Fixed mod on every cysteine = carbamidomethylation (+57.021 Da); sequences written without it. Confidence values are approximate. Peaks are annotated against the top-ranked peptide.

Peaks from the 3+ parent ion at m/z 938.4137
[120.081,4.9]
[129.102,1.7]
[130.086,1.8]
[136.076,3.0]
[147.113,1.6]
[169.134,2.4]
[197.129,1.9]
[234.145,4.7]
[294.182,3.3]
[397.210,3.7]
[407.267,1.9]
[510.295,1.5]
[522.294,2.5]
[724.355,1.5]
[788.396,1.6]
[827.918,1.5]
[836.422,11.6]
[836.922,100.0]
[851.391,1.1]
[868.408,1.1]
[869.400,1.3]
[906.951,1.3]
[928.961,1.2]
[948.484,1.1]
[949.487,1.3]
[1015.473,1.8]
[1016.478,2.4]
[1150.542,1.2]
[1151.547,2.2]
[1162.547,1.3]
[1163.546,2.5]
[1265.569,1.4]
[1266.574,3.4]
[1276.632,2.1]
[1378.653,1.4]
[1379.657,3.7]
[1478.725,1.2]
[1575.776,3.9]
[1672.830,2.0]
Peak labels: y1 = 147.113, y2 = 294.182, b4 = 397.210, b9 = 1016.478, b10 = 1163.546, y1-18 = 129.102, y1-17 = 130.086, imm. F = 120.081
Peptide: GLEPETFQNFDGDHACSVRDDEFK - 60%

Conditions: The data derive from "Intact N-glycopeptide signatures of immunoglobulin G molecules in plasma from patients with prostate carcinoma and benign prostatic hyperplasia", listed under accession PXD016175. The analysed material came from Homo sapiens. Proteins were digested with trypsin. The peptide ions were fragmented by HCD; the mass spectrometer was Orbitrap Fusion Lumos.